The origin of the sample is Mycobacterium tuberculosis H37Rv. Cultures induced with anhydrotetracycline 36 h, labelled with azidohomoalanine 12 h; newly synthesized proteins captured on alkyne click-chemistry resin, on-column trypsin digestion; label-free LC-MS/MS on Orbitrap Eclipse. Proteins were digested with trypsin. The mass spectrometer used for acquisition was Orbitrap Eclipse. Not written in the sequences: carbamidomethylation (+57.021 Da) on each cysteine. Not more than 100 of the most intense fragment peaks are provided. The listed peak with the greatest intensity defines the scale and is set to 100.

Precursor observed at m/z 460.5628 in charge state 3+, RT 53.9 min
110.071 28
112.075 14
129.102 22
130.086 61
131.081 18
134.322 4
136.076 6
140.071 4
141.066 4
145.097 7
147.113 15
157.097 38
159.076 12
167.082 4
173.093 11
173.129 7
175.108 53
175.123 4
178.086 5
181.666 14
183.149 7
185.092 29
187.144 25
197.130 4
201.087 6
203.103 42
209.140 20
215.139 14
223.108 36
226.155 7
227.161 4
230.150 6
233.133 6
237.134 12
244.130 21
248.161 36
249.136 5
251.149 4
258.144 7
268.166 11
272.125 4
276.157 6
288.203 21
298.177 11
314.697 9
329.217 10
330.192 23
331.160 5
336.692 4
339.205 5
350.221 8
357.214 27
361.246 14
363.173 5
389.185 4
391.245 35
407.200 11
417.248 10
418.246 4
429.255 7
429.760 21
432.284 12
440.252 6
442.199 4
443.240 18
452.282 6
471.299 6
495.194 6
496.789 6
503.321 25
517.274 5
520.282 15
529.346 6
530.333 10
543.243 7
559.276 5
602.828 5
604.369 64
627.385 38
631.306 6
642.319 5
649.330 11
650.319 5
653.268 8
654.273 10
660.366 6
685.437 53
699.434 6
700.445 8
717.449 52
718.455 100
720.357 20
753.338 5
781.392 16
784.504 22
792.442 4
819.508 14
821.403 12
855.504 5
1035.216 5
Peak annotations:
147.113: y1 +K
276.157: y2 +E
407.200: y3 +M
520.282: y4 +L
649.330: y5 +E
720.357: y6 +A
821.403: y7 +T
331.160: b3 +SKD
559.276: b5 +EV
129.102: y1-H2O
130.086: y1-NH3
258.144: y2-H2O
389.185: y3-H2O
631.306: y5-H2O
442.199: b4-H2O
642.319: b6-H2O
Best hit: SKDEVTAELMEK (90%)
Mods: none; Chemical formula: C57H98N14O23S; Matched intensity: 14%; Cleavages seen: 8 of 11; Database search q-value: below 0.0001; Protein's organism: Mycobacterium tuberculosis
Probably co-isolated: SADNHQVPIEIR (3+), giving b2 159.076, y2 288.203, y3 417.248, y4 530.333, y5 627.385, b6 653.268